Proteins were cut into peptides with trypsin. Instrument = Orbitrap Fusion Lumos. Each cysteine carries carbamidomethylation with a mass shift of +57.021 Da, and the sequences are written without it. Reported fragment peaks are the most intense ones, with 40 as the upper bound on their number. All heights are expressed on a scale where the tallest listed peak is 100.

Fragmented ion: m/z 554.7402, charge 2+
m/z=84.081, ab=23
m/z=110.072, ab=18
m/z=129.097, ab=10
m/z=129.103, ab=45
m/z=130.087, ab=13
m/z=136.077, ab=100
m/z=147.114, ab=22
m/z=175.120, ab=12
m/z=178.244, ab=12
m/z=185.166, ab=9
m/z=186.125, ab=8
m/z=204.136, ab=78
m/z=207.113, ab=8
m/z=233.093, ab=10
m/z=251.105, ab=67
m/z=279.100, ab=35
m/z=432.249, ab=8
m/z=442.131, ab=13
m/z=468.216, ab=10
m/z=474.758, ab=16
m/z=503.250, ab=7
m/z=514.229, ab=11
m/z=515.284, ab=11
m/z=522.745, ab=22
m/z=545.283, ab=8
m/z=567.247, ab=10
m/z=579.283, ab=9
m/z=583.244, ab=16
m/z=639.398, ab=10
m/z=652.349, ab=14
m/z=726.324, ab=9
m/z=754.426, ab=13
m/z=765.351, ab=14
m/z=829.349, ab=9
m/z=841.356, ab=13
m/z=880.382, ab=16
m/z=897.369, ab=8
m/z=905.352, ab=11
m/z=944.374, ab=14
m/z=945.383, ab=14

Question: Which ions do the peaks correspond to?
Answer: 147.114 -> y1, 204.136 -> y2, 432.249 -> y4, 579.283 -> y5, 279.100 -> b2, 905.352 -> b7, 129.103 -> y1-H2O, 130.087 -> y1-NH3, 186.125 -> y2-H2O, 515.284 -> y5-CH4SO, 652.349 -> y6-CH4SO, 726.324 -> b6-CH4SO, 841.356 -> b7-CH4SO, 251.105 -> a2, 522.745 -> precursor-CH4SO^2+, 84.081 -> immonium K-NH3, 110.072 -> immonium H, 136.077 -> immonium Y

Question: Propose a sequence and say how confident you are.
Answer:
1) DYNHM[Oxidation]LDGK | firm